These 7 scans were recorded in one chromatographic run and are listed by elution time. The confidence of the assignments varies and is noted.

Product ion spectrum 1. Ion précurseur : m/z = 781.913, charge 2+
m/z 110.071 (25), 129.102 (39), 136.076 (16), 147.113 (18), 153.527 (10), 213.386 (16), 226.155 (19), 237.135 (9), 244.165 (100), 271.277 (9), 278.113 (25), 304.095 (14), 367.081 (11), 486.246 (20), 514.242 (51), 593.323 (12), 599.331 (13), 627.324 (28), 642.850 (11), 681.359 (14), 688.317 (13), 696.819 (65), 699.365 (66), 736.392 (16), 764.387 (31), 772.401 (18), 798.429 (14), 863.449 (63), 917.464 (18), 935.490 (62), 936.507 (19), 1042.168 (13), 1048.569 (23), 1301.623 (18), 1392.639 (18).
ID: YNVHIHVPEGATPK as its M+1 isotope [very strong, 99%]
PTMs: none
Fragment matches:
ion	m/z
Imm-H	110.071
y1-H2O	129.102
Imm-Y	136.076
y1	147.113
y2-H2O	226.155
int. VH	237.135
y2	244.165
b2	278.113
a4	486.246
b4	514.242
y11++	593.323
a5	599.331
b5	627.324
y12++	642.850
y7-H2O	681.359
y7	699.365
b6	764.387
precursor-H2O++	772.401
y8	798.429
b7	863.449
y9	935.490
y10	1048.569
b12-NH3	1301.623

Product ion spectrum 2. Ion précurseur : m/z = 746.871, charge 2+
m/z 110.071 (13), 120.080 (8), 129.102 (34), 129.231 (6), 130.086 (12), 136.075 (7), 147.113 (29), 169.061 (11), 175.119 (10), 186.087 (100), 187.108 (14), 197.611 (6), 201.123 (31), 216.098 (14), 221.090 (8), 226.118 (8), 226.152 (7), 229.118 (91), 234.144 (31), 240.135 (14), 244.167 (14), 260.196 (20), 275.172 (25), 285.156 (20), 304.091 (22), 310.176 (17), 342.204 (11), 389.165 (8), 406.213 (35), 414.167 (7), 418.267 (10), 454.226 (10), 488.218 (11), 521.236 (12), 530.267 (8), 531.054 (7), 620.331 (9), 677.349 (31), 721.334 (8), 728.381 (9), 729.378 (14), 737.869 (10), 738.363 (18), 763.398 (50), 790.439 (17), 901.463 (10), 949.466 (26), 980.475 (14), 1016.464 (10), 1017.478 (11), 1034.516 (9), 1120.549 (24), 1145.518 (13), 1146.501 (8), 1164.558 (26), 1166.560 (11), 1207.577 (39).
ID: ANVSSDQLGSDAISK as its M+1 isotope [very strong, 99%]
PTMs: none
Fragment matches:
ion	m/z
y1-H2O	129.102
y1-NH3	130.086
y1	147.113
b2-NH3	169.061
b2	186.087
y2	234.144
b3	285.156
int. VSSD	389.165
y4	418.267
y6	620.331
y7	677.349
precursor-NH3++	737.869
y8	790.439
y9-NH3	901.463
y11	1120.549
b12	1145.518
y12	1207.577

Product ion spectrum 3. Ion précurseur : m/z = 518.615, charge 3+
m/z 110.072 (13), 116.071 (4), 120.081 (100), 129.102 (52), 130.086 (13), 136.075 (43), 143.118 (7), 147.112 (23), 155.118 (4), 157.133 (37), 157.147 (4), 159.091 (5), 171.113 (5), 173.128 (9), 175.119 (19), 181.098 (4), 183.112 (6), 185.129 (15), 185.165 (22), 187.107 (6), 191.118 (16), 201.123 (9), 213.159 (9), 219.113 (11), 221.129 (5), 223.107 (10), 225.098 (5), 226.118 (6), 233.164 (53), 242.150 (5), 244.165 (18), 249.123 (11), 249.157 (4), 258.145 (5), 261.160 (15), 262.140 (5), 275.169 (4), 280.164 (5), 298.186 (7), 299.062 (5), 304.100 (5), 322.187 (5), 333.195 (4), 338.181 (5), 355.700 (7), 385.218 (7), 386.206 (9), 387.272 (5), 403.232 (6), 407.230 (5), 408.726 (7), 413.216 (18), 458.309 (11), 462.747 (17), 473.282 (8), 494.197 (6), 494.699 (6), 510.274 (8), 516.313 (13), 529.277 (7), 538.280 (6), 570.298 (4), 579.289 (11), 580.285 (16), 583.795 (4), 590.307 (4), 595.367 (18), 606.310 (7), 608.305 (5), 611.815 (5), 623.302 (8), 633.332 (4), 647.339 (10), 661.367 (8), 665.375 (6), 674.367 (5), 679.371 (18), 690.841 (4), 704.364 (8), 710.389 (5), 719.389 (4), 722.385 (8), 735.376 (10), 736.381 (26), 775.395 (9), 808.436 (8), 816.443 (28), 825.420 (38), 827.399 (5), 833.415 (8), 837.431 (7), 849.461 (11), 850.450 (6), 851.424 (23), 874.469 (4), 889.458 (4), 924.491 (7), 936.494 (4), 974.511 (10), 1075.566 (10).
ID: FEDKLAAVYIQQK as its M+1 isotope [strong, 95%]
PTMs: none
Fragment matches:
ion	m/z
Imm-F	120.081
y1-H2O	129.102
y1-NH3	130.086
Imm-Y	136.075
y1	147.112
int. AAV	242.150
a2	249.123
y2-NH3	258.145
y2	275.169
y3-H2O	385.218
y3-NH3	386.206
y3	403.232
y4	516.313
b5	633.332
y5	679.371
b6	704.364
b7	775.395
b8	874.469

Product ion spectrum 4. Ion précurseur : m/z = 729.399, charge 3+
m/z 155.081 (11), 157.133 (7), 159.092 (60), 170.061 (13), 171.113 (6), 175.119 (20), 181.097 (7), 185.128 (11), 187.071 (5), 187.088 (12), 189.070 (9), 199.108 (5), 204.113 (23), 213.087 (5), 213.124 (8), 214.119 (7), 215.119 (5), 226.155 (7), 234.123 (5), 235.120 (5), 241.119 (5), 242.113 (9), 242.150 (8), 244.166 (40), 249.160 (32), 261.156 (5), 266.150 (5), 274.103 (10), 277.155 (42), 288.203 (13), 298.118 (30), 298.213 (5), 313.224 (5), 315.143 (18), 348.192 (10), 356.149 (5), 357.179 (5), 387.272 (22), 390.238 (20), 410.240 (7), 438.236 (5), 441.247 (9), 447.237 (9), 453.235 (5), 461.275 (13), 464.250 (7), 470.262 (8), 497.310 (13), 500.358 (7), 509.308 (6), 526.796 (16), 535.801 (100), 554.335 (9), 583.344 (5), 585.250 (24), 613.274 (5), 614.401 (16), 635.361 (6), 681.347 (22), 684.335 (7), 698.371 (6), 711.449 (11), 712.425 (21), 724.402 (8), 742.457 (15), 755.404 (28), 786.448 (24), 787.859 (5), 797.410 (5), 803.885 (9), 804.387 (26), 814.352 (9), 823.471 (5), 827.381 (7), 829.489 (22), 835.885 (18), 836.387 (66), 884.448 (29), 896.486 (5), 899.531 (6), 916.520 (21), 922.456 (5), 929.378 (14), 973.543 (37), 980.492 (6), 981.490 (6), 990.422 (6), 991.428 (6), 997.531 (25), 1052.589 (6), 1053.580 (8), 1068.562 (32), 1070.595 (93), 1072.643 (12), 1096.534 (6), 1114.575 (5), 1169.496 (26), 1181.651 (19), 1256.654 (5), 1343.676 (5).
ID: IAGVNVTSVSGEPGSSQNIVIR as its M+2 isotope [very strong, 99%]
PTMs: none
Fragment matches:
ion	m/z
a2	157.133
y1	175.119
b2	185.128
int. PGS	242.113
b3	242.150
int. SGE	274.103
y2	288.203
y3	387.272
b5-NH3	438.236
y4	500.358
y10-H2O++	526.796
y10++	535.801
b6	554.335
y5	614.401
b8-H2O	724.402
y6	742.457
b9-H2O	823.471
y7	829.489
y8	916.520
y9	973.543
y10-H2O	1052.589
y10	1070.595
b12	1114.575
y12	1256.654

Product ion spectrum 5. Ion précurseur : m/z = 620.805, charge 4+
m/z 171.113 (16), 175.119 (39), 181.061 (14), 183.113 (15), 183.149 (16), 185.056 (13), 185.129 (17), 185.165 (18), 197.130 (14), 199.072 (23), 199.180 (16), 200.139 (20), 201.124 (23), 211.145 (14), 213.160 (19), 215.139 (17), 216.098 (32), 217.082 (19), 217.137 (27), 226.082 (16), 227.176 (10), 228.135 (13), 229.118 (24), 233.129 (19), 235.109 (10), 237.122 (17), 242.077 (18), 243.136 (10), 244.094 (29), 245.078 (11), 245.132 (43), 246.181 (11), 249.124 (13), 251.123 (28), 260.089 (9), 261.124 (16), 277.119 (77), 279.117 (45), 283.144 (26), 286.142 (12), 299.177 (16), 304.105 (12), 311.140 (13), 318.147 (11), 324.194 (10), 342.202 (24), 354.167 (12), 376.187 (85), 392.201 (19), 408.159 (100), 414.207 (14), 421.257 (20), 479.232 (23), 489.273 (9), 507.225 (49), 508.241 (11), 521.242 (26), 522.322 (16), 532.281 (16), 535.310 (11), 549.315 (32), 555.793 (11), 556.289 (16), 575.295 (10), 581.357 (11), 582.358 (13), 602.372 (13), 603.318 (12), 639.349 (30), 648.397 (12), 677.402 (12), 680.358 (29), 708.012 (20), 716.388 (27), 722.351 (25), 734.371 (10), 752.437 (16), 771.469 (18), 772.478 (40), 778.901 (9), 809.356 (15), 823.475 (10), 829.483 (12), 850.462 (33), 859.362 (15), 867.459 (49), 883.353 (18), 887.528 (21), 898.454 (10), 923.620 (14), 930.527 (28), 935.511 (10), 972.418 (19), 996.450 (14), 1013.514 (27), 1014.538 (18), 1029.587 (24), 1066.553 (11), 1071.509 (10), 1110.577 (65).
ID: NEIDQM(+15.99)HDQLKPYGIMQFVR as its M+2 isotope [strong, 95%]
PTMs: oxidation on M6
Protein match: Acetolactate synthase small subunit (SAMN05192540_2743, A0A1H4R2H6)
Residues: 133-152
Fragment matches:
ion	m/z
y1	175.119
a2	216.098
b2-H2O	226.082
b2	244.094
y3	421.257
y13+++	532.281
y4	549.315
y9++	555.793
y5	680.358
y17+++	708.012
y7	850.462
y9	1110.577

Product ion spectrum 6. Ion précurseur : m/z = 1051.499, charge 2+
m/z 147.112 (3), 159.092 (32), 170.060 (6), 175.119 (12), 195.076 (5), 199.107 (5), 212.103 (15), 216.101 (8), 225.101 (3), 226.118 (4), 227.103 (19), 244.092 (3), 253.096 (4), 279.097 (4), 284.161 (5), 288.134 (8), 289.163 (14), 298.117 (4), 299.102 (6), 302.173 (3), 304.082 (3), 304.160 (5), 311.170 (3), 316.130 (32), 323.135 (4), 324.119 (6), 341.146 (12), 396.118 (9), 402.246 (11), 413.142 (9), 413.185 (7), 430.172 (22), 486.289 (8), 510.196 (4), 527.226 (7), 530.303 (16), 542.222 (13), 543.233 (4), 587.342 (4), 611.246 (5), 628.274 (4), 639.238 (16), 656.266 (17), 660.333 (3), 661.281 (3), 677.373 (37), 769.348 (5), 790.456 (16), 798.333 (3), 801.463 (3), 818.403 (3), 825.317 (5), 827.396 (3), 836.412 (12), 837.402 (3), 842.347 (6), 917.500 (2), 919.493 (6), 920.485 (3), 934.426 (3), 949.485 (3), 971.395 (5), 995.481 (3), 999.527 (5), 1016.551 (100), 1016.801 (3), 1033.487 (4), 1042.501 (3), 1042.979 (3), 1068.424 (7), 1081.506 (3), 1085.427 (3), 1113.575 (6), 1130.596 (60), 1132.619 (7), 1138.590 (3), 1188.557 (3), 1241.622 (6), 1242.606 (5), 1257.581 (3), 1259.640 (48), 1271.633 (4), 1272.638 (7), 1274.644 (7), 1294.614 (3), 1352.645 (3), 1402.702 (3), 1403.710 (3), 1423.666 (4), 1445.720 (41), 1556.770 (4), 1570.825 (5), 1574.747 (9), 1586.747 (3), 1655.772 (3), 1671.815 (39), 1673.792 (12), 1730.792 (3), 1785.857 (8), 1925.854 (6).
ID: WENPEWENPEIFQINR as its M+1 isotope [very strong, 99%]
PTMs: none
Fragment matches:
ion	m/z
Imm-W	159.092
y1	175.119
int. PE-CO	199.107
int. NP	212.103
int. PE	227.103
int. EN	244.092
a2	288.134
y2	289.163
b2-H2O	298.117
b2	316.130
int. ENP-H2O	323.135
int. ENP	341.146
y3	402.246
b3-NH3	413.142
int. PEW	413.185
b3	430.172
b4-NH3	510.196
b4	527.226
y4	530.303
int. PEWE	542.222
a5	628.274
b5-NH3	639.238
b5	656.266
y5	677.373
y6	790.456
b6-NH3	825.317
y13-H2O++	827.396
y13++	836.412
b6	842.347
y7	919.493
b7	971.395
y8-NH3	999.527
y8	1016.551
b8	1085.427
y9-NH3	1113.575
y9	1130.596
y10-H2O	1241.622
y10-NH3	1242.606
y10	1259.640
y11	1445.720
y12	1574.747
y13	1671.815
y14	1785.857

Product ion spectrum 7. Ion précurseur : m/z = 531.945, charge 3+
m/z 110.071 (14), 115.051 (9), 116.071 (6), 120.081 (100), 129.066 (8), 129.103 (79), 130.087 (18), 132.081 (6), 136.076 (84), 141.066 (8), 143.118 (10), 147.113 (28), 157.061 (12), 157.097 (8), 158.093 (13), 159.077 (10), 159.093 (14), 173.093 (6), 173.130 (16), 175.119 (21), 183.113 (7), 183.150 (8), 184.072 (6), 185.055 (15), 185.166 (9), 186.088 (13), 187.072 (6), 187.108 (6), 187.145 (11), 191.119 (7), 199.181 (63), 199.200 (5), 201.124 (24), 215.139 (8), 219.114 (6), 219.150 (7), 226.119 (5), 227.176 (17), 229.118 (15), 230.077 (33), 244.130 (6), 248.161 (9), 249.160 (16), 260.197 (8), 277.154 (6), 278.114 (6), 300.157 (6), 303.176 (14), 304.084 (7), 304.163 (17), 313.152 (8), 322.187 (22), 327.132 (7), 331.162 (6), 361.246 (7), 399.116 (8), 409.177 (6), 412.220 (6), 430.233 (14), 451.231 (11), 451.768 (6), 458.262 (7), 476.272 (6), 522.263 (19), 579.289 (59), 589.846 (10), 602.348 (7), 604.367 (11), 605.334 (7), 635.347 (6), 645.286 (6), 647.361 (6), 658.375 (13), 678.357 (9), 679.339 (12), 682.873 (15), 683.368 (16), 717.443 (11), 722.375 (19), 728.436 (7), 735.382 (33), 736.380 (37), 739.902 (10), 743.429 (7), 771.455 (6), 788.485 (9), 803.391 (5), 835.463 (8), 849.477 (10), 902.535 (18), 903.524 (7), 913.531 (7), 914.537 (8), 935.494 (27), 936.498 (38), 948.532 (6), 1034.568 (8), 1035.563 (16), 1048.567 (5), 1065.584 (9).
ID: NN(+0.98)ADIYNAIKDLTK [moderate, 65%]; alternatively N(+0.98)NADIYNAIKDLTK [very weak, 25%]
Fragment matches for the leading candidate:
ion	m/z
y2-NH3++	116.071
y1-H2O	129.103
y1-NH3	130.087
Imm-Y	136.076
y1	147.113
b2	230.077
y2	248.161
int. ADI	300.157
y3	361.246
b4-NH3	399.116
y8++	451.768
y4-H2O	458.262
y4	476.272
y10++	589.846
y5	604.367
y11++	647.361
y12++	682.873
y6	717.443
y7-NH3	771.455
y7	788.485
y8	902.535
y9-NH3	1048.567
y9	1065.584

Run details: Sample from Maribacter sp. MAR_2009_72. The sample was digested using trypsin. Instrument: Q Exactive HF; fragmentation: HCD.